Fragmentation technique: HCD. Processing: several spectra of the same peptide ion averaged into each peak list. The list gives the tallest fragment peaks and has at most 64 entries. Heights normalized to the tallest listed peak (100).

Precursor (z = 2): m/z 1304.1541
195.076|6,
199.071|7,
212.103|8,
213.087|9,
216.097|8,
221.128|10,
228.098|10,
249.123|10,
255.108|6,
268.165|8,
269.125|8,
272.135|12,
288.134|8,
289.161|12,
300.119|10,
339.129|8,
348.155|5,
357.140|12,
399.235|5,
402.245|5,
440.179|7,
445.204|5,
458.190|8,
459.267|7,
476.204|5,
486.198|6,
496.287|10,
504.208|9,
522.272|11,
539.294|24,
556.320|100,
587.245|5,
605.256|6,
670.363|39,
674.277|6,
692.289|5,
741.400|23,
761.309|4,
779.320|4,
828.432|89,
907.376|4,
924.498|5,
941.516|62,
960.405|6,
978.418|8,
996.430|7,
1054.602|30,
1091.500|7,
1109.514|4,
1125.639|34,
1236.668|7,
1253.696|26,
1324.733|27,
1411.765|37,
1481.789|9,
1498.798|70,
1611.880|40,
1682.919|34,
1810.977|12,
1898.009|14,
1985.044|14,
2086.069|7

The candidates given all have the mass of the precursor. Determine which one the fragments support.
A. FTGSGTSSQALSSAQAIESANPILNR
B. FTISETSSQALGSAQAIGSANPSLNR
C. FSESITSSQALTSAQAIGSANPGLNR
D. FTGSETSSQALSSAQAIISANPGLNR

Answer: D

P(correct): 99%
Ion assignments:
mz,ion
289.161,y(2)
402.245,y(3)
459.267,y(4)
556.320,y(5)
670.363,y(6)
741.400,y(7)
828.432,y(8)
941.516,y(9)
1054.602,y(10)
1125.639,y(11)
1253.696,y(12)
1324.733,y(13)
1411.765,y(14)
1498.798,y(15)
1611.880,y(16)
1682.919,y(17)
1810.977,y(18)
1898.009,y(19)
1985.044,y(20)
249.123,b(2)
996.430,b(10)
1109.514,b(11)
272.135,y(2)-NH3
539.294,y(5)-NH3
924.498,y(9)-NH3
1236.668,y(12)-NH3
288.134,b(3)-H2O
504.208,b(5)-H2O
605.256,b(6)-H2O
692.289,b(7)-H2O
779.320,b(8)-H2O
907.376,b(9)-H2O
978.418,b(10)-H2O
1091.500,b(11)-H2O
221.128,a(2)
212.103,int NP
216.097,int SQ
268.165,int PGL
269.125,int NPG